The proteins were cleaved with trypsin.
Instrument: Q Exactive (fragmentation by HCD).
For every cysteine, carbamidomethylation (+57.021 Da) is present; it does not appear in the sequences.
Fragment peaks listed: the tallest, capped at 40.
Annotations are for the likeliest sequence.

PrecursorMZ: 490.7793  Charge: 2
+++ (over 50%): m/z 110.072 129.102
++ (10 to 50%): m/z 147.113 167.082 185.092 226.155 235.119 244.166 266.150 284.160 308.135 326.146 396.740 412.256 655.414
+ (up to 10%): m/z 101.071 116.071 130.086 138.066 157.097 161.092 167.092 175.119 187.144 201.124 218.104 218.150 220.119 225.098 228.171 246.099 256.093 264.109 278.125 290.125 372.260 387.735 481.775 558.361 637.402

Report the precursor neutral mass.
It is 979.544 Da, since (m/z − 1.00728) × 2 gives that value.

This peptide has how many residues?
It contains 9 residues.

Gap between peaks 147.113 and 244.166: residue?
The separation is 97.053, consistent with proline (P) at residue mass 97.053.

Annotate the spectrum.
147.113 = y1; 244.166 = y2; 372.260 = y3; 558.361 = y5; 655.414 = y6; 396.740 = y7²⁺; 326.146 = b3; 129.102 = y1-H2O; 130.086 = y1-NH3; 226.155 = y2-H2O; 637.402 = y6-H2O; 387.735 = y7-H2O²⁺; 308.135 = b3-H2O; 161.092 = a2; 481.775 = prec-H2O²⁺; 157.097 = int. PS-CO; 167.082 = int. PS-H2O; 185.092 = int. PS; 225.098 = int. SH; 228.171 = int. VK; 235.119 = int. HP; 266.150 = int. PSV-H2O; 284.160 = int. PSV; 412.256 = int. PSVK; 110.072 = imm. H

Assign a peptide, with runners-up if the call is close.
{"TSHPSVKPK": 0.99}

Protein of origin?
D-lactate dehydratase (Bm1804, A0A0H5S602), residues 157 to 165.

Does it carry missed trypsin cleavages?
Zero missed sites.

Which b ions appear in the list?
b3.

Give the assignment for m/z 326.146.
The annotation at m/z 326.146 is b3, which stands for the first 3 residues (TSH), charge 1+.